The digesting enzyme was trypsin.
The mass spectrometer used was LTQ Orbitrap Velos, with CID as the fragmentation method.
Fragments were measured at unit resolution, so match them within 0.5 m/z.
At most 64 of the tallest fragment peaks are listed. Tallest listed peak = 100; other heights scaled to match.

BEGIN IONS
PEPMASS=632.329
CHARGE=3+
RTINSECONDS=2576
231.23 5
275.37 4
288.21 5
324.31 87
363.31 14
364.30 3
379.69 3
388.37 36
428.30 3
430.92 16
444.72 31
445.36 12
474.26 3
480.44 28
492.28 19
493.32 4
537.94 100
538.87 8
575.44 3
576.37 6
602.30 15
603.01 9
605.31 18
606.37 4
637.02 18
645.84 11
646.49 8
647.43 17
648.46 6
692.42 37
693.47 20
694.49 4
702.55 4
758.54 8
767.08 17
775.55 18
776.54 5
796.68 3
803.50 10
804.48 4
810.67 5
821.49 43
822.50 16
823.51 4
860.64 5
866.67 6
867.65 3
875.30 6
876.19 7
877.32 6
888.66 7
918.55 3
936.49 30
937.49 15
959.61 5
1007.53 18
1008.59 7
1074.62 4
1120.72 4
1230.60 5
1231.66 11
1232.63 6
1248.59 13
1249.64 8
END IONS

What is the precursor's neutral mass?
M = (m/z − 1.00728) × 3 = 1893.965 Da.

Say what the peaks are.
| m/z | ion |
|---|---|
| 537.94 | b7^2+ |
| 324.31 | b3^2+ |
| 821.49 | y7 |
| 692.42 | y6 |
| 388.37 | b4^2+ |
| 444.72 | b5^2+ |
| 936.49 | y8 |
| 480.44 | b6^2+ |
| 693.47 | y6 M+1 |
| 492.28 | y4 |
| 775.55 | b4 |
| 1007.53 | y9 |
| 605.31 | y5 |
| 637.02 | b9-18^2+ |
| 647.43 | b3 |
| 767.08 | b11^2+ |
| 822.50 | y7 M+1 |
| 602.30 | b8^2+ |
| 937.49 | y8 M+1 |
| 363.31 | y3 |
| 1248.59 | y11 |
| 645.84 | b9^2+ |
| 1231.66 | y11-17 |
| 1249.64 | y11 M+1 |
| 888.66 | b5 |
| 1008.59 | y9 M+1 |
| 648.46 | b3 M+1 |
| 1232.63 | y11-17 M+1 |
| 959.61 | b6 |
| 810.67 | b12^2+ |
| 231.23 | b1^2+ |
| 776.54 | b4 M+1 |
| 702.55 | b10^2+ |
| 606.37 | y5 M+1 |
| 1074.62 | b7 |
| 1120.72 | y10 |
| 493.32 | y4 M+1 |
| 364.30 | y3 M+1 |
| 474.26 | y4-18 |

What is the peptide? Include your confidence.
(itraq8)-RADQLADESLESTR
Confidence: very strong